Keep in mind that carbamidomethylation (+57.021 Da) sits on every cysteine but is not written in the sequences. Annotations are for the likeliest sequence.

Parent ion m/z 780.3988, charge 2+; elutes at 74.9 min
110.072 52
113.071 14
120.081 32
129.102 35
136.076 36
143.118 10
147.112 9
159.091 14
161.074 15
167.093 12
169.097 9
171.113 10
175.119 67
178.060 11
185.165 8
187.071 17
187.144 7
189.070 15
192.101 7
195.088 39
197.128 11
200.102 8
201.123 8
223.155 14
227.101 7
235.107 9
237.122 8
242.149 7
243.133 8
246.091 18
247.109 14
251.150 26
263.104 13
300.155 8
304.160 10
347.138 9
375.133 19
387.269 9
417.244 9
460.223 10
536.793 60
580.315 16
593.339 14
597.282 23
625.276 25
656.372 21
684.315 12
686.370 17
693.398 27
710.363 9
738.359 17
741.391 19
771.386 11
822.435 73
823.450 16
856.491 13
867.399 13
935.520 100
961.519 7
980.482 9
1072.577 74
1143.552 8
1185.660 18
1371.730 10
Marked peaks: y1 +R at 175.119, y2 +E at 304.160, y3 +I at 417.244, y4 +Y at 580.315, y5 +I at 693.398, y6 +E at 822.435, y7 +L at 935.520, y8 +H at 1072.577, y8^2 at 536.793, y9 +L at 1185.660, y9^2 at 593.339, y11 +GE at 1371.730, y11^2 at 686.370, b2 +GM at 189.070, b3 +G at 246.091, b4 +E at 375.133, b6 +LH at 625.276, b7 +L at 738.359, b8 +E at 867.399, b9 +I at 980.482, b10 +Y at 1143.552, a2 at 161.074, a4 at 347.138, a6 at 597.282, a7 at 710.363, p-18^2 at 771.386, int. GE at 187.071, int. LH-28 at 223.155, int. EL at 243.133, int. LH at 251.150, int. GEL at 300.155, imm. H at 110.072, imm. Y at 136.076
Peptide candidates:
1. GMGELHLEIYIER (high)
Modified residues: none; Theoretical neutral mass: 1558.7814 Da; Bond coverage: 11 of 12; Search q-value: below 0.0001; Order not shown by the fragments: G1-M2

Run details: Sample origin: Myxococcus xanthus DK 1622. Conditions of this sample: strain: DK1622 derivative. The proteins were cleaved with trypsin. These spectra were measured on Q Exactive.